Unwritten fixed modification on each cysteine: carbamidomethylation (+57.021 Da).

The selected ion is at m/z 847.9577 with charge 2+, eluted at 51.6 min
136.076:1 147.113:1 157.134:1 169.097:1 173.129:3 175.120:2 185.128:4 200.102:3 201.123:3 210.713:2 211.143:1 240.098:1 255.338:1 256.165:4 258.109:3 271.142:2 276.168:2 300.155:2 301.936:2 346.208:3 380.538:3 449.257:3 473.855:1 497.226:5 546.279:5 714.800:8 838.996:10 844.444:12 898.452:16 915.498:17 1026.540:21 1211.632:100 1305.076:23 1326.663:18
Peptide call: ALALDPAQAEAGEALVR
Reliability: very likely, 90%
Mods: none; Monoisotopic mass: 1693.8999 Da; Share of listed intensity explained: 73%; Backbone bonds with an ion: 7 of 16; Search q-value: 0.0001; Stretches of unproven order: A1-L2, P6-Q8, E10-V16
Assignments:
- y1, 175.12
- y8, 844.44
- y9, 915.50
- y12, 1211.63
- y13, 1326.66
- b2, 185.13
- b3, 256.17
- y9-NH3, 898.45
- y10-NH3, 1026.54
- a2, 157.13
- int PA, 169.10
- int AQ, 200.10
- int EAG-H2O, 240.10
- int EAG, 258.11
- int AQA, 271.14
- int ALD, 300.16

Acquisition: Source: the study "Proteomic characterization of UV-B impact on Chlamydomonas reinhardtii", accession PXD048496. The material is from Chlamydomonas reinhardtii. Recorded for this sample: material: cells, membrane-enriched pellet; treatment: control (UV-B blocked); time: 16 h; medium: High Salt Medium. Proteins were proteolysed with trypsin. Mass spectrometer used: Q Exactive HF.